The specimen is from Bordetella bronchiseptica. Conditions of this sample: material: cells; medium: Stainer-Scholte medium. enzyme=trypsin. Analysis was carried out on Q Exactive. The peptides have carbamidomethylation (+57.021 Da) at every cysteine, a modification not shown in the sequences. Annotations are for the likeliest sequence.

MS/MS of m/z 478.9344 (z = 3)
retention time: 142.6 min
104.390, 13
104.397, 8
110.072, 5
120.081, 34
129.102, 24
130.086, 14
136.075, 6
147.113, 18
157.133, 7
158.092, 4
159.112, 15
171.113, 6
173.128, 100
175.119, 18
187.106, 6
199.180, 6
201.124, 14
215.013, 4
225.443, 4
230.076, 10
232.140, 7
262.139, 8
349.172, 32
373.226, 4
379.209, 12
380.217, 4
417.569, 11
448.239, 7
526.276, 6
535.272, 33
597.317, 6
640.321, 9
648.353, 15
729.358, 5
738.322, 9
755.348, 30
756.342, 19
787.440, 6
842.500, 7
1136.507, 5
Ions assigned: 147.113 = y1, 262.139 = y2, 349.172 = y3, 448.239 = y4, 535.272 = y5, 648.353 = y6, 373.226 = b3, 787.440 = b7, 129.102 = y1-H2O, 130.086 = y1-NH3
Assignment: MKIETALLSVSDK
Conf.: secure
Modified residues: none; Formula: C62H111N15O21S; Mass error: +1.0 ppm; Intensity explained: 29%; Bond coverage: 7 of 12; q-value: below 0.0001; Taxon: Bordetella bronchiseptica; Neutral mass: 1433.781 Da; Order not shown by the fragments: M1-I3, E4-L7